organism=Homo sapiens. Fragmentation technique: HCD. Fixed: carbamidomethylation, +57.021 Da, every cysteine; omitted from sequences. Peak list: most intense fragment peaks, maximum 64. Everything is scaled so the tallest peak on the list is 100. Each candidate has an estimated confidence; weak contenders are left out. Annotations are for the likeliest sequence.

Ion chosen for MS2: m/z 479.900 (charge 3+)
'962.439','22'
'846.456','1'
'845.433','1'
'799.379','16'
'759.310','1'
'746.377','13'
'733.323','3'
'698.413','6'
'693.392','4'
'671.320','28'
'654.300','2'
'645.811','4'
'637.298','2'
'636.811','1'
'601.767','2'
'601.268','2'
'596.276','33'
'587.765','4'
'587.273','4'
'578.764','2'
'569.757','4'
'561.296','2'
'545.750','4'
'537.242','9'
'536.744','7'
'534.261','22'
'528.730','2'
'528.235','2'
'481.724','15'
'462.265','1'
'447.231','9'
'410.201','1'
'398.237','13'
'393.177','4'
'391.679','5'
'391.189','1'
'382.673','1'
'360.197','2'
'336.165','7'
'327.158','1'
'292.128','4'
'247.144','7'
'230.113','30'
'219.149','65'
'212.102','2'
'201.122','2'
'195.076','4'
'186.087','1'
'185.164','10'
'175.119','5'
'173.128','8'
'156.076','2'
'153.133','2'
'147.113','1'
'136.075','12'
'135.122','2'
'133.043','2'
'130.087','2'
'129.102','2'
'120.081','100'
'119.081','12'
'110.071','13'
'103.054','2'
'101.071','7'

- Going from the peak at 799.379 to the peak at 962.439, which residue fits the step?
  That is a gap of 163.060, so it matches tyrosine (Y) (residue mass 163.063).

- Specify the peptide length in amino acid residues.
  Number of residues: 12.

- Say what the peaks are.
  [(175.119, "y1 +R"), (360.197, "y3 +GQ"), (447.231, "y4 +S"), (534.261, "y5 +S"), (671.320, "y6 +H"), (336.165, "y6^2+"), (799.379, "y7 +Q"), (962.439, "y8 +Y"), (481.724, "y8^2+"), (545.750, "y9^2+ +Q"), (596.276, "y10^2+ +T"), (645.811, "y11^2+ +V"), (247.144, "b2 +FV"), (654.300, "y6-17"), (327.158, "y6-18^2+"), (391.189, "y7-18^2+"), (391.679, "y7-17^2+"), (536.744, "y9-18^2+"), (537.242, "y9-17^2+"), (587.273, "y10-18^2+"), (587.765, "y10-17^2+"), (636.811, "y11-18^2+"), (637.298, "y11-17^2+"), (219.149, "a2"), (173.128, "internal VT-28"), (186.087, "internal GQ"), (201.122, "internal VT"), (212.102, "internal TQ-18"), (230.113, "internal TQ"), (292.128, "internal QY"), (393.177, "internal TQY"), (101.071, "imm. Q"), (110.071, "imm. H"), (120.081, "imm. F"), (136.075, "imm. Y")]

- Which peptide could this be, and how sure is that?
  #1 FVTQYQHSSGQR: 99%

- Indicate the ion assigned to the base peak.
  It is imm. F at m/z 120.081: the immonium ion of phenylalanine.

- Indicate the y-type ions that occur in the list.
  y1, y3, y4, y5, y6, y7, y8, y9, y10 and y11.

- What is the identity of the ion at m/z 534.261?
  m/z 534.261 is identified as y5, representing the last 5 residues (SSGQR), charge 1+.